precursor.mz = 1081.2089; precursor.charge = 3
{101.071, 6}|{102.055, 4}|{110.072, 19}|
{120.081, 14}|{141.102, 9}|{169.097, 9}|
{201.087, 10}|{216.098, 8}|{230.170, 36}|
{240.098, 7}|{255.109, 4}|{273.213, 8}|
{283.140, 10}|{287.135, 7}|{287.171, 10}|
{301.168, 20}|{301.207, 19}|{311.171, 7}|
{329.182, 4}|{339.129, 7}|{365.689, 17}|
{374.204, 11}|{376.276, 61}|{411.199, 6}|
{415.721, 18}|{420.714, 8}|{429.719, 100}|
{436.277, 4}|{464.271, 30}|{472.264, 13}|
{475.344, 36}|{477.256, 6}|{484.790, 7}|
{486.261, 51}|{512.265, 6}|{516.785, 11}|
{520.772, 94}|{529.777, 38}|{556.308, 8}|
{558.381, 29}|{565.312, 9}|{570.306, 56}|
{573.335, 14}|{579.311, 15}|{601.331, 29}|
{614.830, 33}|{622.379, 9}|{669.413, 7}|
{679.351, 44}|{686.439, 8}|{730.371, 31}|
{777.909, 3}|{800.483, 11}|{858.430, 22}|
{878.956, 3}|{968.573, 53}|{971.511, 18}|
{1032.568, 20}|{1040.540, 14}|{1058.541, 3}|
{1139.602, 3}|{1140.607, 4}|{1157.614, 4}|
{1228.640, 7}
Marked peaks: none made
Likeliest peptide: no reliable match
Measured neutral mass: 3240.605 Da

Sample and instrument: Species of origin: Mus musculus. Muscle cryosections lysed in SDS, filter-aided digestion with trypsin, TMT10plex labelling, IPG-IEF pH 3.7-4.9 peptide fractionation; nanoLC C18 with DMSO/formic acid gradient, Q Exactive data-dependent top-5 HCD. Experimental condition: strain: C57BL/6 background; material: tibialis anterior muscle; health: mixed: healthy and Duchenne muscular dystrophy models; multiplexed genotypes: wild type, mdx, mdx52 (3 mice each); fraction: IEF fraction 68. Enzyme used for proteolysis: trypsin. The fragmentation method was HCD, and the measurements were made on Q Exactive.